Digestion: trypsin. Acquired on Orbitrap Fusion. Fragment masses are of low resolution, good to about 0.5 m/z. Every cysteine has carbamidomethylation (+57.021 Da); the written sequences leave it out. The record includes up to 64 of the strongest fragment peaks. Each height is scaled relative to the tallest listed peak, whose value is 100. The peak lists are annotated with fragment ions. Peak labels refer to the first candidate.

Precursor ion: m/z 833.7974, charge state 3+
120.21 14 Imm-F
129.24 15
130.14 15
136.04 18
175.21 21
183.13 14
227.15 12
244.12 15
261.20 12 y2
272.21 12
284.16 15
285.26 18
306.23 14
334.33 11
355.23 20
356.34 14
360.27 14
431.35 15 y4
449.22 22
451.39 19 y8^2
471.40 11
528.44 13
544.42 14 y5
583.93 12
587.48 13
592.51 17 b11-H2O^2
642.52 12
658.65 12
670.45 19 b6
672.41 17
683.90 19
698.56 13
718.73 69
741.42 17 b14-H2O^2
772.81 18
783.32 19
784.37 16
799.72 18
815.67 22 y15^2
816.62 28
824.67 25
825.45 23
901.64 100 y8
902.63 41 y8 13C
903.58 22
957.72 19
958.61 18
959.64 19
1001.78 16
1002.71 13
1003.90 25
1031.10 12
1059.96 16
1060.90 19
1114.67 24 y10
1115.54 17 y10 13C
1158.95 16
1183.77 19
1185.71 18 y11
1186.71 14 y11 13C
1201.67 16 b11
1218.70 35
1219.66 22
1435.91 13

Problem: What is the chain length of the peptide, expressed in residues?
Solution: It has 23 residues.

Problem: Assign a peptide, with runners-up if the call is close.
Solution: KELDALLSDESLANVPFLILGNK (near certain)